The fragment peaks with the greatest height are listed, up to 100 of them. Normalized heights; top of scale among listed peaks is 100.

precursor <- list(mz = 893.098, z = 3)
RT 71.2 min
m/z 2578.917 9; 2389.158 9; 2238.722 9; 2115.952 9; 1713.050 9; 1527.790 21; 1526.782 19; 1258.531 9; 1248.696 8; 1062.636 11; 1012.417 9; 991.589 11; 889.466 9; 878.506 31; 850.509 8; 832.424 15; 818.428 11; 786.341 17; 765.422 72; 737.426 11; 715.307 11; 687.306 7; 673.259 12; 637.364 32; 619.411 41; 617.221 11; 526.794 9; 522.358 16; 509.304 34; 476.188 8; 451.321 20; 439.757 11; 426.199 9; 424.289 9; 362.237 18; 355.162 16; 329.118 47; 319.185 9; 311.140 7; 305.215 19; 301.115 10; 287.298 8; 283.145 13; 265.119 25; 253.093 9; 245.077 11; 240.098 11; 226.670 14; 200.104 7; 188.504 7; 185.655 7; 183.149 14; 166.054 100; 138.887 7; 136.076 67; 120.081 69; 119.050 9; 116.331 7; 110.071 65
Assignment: [TMTpro]-GFQQILAGEYDHLPEQAFYM[Oxidation]
How sure: secure
Mods: a TMTpro tag on the N-terminus and oxidation on M20; Monoisotopic mass: 2676.2855 Da; Share of listed intensity explained: 68%; Bond coverage: 13 of 19; Precursor neutral mass: 2676.272 Da; Specificity: one end was not made by the enzyme
Peaks accounted for: y1 at 166.05; b4 at 765.42; Imm-F at 120.08; Imm-Y at 136.08; Imm-H at 110.07; y2 at 329.12; b2 at 509.30; b3 at 637.36; b5 at 878.51; y2-CH4SO at 265.12; b11 iso1 at 1527.79; b11 at 1526.78; intact tag at 305.22; b1 at 362.24; int PEQ at 355.16; b12++ at 832.42; int FY-CO at 283.15; a4 at 737.43; y11++ at 715.31; b6 at 991.59; b7 at 1062.64; int PEQA at 426.20; int DH at 253.09; y3 at 476.19; b9 at 1248.70; a5 at 850.51; int QA at 200.10; int FY at 311.14

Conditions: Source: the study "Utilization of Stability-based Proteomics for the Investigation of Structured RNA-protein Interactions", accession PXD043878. Taxon: Homo sapiens. Experimental condition: strain: LNCaP; material: nuclear lysate. Protease: trypsin. Fragmentation was carried out by HCD, with Orbitrap Exploris 480 as the instrument.